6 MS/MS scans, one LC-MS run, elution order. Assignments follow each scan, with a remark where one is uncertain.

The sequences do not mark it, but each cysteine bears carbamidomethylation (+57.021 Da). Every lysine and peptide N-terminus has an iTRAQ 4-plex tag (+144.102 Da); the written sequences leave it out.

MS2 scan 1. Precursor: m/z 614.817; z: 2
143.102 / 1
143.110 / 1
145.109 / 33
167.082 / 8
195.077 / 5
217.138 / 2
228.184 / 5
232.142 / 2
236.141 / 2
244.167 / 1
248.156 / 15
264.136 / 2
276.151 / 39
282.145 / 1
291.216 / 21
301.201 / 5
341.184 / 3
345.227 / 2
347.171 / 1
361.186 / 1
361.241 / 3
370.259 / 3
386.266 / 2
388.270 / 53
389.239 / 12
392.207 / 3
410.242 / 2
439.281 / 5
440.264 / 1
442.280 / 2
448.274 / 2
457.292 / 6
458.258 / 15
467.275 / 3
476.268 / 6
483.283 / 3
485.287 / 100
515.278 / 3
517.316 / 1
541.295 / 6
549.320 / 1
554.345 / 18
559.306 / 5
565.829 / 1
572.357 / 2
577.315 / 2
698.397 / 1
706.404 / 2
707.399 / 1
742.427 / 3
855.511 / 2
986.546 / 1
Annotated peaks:
388.270	y2
276.151	b1
145.109	tag ion
291.216	y1
554.345	y4-H3PO4
458.258	b3-H2O
248.156	a1
389.239	b2
476.268	b3
457.292	y3-H3PO4
559.306	b4-H2O
742.427	y6-H3PO4
361.241	a2
370.259	y2-H2O
577.315	b4
448.274	a3
855.511	y7-H3PO4
565.829	precursor-H3PO4²⁺
549.320	a4
Match: MISTPS[Phospho]PK
Match probability: 95%
Calculated mass: 1227.6178 Da; Intensity explained: 57%; Bond coverage: 6 of 7; Organism: Homo sapiens; Measured neutral mass: 1227.619 Da

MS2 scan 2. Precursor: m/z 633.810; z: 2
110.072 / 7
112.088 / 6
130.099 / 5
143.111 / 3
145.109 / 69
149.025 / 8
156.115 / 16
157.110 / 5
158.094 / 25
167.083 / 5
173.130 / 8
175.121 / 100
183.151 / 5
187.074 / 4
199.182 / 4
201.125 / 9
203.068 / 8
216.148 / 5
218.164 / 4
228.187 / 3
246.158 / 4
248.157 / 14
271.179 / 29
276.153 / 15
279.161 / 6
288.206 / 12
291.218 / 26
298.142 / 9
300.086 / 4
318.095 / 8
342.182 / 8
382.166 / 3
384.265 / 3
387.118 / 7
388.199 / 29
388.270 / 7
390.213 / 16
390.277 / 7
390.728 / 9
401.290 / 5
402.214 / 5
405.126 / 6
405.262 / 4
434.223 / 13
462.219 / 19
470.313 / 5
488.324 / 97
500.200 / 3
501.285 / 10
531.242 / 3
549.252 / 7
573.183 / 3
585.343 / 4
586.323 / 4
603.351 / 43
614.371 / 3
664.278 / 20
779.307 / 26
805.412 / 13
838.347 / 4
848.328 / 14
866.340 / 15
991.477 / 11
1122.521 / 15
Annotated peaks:
175.121	y1
488.324	y4
145.109	tag ion
603.351	y5
271.179	y2-NH3
779.307	b6
158.094	y1-NH3
664.278	b5
462.219	b3
276.153	b1
866.340	b7
248.157	a1
848.328	b7-H2O
434.223	a3
805.412	y7
288.206	y2
991.477	y9
201.125	int SI
203.068	int SD
173.130	int SI-CO
318.095	int SDD
549.252	b4
112.088	Imm-R-NH3
405.126	int SDDS
470.313	y4-H2O
157.110	y1-H2O
401.290	y3
838.347	a7
586.323	y5-NH3
300.086	int SDD-H2O
585.343	y5-H2O
187.074	int GE
531.242	b4-H2O
384.265	y3-NH3
Match: MGESDDSILR
Match probability: 99%
Calculated mass: 1265.6044 Da; Intensity explained: 73%; Bond coverage: 8 of 9; Organism: Homo sapiens; Measured neutral mass: 1265.605 Da

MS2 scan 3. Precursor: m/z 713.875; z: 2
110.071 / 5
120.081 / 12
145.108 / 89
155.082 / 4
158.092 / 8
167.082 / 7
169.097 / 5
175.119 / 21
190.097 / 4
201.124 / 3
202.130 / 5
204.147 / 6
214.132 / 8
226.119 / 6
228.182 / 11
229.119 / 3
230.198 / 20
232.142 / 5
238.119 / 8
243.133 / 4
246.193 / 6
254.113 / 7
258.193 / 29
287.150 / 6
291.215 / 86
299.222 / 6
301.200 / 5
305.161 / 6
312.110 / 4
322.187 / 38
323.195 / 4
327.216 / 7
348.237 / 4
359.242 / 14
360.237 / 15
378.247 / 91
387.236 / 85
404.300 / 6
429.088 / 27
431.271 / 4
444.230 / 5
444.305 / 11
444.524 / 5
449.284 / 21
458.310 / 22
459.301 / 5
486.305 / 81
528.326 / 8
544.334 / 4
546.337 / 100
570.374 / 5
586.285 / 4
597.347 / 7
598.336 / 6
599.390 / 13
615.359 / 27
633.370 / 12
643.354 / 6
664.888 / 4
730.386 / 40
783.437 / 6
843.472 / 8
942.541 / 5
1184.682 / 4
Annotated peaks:
546.337	y4
378.247	y2
145.108	tag ion
291.215	y1
387.236	b2
486.305	b3
730.386	y6-H3PO4
258.193	b1
615.359	y5-H3PO4
458.310	a3
449.284	y3
230.198	a1
360.237	y2-H2O
359.242	a2
599.390	b4
528.326	y4-H2O
843.472	y7-H3PO4
783.437	b6-H3PO4
169.097	int PA
942.541	y8-H3PO4
664.888	precursor-H3PO4²⁺
431.271	y3-H2O
229.119	int EV
201.124	int EV-CO
Match: IEVLDS[Phospho]PASK
Match probability: 99%
Calculated mass: 1425.7360 Da; Intensity explained: 71%; Bond coverage: 8 of 9; Organism: Homo sapiens; Measured neutral mass: 1425.735 Da

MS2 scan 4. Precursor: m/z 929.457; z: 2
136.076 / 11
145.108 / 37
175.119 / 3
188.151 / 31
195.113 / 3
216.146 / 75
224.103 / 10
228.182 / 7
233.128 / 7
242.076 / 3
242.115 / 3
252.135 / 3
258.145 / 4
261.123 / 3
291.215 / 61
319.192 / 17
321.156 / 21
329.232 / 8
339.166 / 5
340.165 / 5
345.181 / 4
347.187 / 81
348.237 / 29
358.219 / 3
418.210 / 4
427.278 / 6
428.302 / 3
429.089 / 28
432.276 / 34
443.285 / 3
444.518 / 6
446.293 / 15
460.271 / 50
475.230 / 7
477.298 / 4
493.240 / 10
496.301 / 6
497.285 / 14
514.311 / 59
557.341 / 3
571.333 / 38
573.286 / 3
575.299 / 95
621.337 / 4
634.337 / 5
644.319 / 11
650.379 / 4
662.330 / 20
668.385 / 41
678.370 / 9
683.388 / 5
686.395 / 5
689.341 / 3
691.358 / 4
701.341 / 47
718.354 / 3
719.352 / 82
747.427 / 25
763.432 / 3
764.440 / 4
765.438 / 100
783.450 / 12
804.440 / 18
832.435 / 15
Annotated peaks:
765.438	y7-H3PO4
575.299	b4
719.352	b6
347.187	b2
216.146	b1
291.215	y1
514.311	y4-H3PO4
460.271	b3
701.341	b6-H2O
668.385	y6-H3PO4
571.333	y5-H3PO4
145.108	tag ion
432.276	a3
188.151	a1
348.237	y2
662.330	b5
804.440	a7
319.192	a2
832.435	b7
644.319	b5-H2O
136.076	Imm-Y
233.128	int YP-CO
427.278	y3-H2O
634.337	a5
258.145	int SGI
691.358	a6
261.123	int YP
252.135	int PPG
195.113	int PP
Match: AMLDSGIYPPGS[Phospho]PGK
Match probability: 99%
Calculated mass: 1856.8987 Da; Intensity explained: 79%; Bond coverage: 9 of 14; Organism: Homo sapiens; Measured neutral mass: 1856.899 Da

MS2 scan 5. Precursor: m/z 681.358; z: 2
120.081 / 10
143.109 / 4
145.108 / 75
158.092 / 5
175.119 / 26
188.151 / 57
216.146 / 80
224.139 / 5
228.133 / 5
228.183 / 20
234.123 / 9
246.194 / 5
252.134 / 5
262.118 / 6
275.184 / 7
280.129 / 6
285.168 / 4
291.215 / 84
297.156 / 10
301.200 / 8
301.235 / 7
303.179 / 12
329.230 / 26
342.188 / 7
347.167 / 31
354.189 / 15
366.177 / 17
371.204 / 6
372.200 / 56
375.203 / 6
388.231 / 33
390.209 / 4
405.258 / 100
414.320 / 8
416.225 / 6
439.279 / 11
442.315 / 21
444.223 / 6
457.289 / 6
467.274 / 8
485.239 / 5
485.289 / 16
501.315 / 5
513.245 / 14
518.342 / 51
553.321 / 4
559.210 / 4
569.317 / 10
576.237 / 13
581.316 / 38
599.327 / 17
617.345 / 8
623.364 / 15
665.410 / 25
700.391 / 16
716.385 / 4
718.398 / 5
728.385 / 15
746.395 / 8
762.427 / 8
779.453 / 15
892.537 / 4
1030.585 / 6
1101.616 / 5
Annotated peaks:
405.258	y2
291.215	y1
216.146	b1
145.108	tag ion
188.151	a1
372.200	b3-H3PO4
518.342	y3
388.231	y2-NH3
665.410	y4
599.327	b5-H3PO4
779.453	y5
303.179	b2
120.081	Imm-F
234.123	int NF-CO
746.395	b6-H3PO4
762.427	y5-NH3
275.184	a2
262.118	int NF
375.203	int LNF
228.133	int LN
501.315	y3-NH3
285.168	b2-H2O
892.537	y6
Match: ASS[Phospho]LNFLNK
Match probability: 95%
Calculated mass: 1360.6996 Da; Intensity explained: 60%; Bond coverage: 8 of 8; Organism: Homo sapiens; Measured neutral mass: 1360.701 Da

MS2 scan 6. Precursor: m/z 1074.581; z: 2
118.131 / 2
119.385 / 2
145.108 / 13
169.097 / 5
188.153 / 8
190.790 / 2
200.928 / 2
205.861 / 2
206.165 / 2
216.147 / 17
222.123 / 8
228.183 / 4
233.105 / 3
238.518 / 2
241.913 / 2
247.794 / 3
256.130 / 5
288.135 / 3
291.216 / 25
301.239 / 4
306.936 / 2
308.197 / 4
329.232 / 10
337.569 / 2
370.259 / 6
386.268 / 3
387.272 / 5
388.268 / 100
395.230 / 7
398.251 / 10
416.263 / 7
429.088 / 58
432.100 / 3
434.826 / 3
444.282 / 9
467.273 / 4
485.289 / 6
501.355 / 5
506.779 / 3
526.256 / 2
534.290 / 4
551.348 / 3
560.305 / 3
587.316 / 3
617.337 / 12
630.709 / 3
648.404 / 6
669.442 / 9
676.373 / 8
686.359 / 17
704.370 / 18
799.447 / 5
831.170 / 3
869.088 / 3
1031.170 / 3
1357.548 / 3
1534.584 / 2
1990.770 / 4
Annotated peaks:
388.268	y2
291.216	y1
704.370	b7
686.359	b7-H2O
216.147	b1
145.108	tag ion
617.337	b6
329.232	b2
398.251	b3-H2O
669.442	y5
188.153	a1
676.373	a7
416.263	b3
395.230	int PPLS
370.259	y2-H2O
485.289	b4-H2O
169.097	int PA
256.130	int SPA
799.447	b8-H2O
501.355	y3
308.197	int PPL
301.239	a2
Match: ALSSGGSITS[Phospho]PPLSPALPK
Match probability: 45%
Close rivals: ALSSGGSITSPPLS[Phospho]PALPK (confidence 30%); ALSSGGSIT[Phospho]SPPLSPALPK (confidence 20%)
Organism: Homo sapiens; Measured neutral mass: 2147.147 Da

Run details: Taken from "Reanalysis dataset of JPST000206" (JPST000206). The sample was prepared from Homo sapiens. Sample conditions: strain: HCT116; material: cells; extract: IMAC phosphopeptide enrichment; itraq mix: metastatic clone (116, 117) and non-metastatic parent clone (114, 115). Proteins were proteolysed with trypsin. Mass spectrometer: LTQ Orbitrap Velos.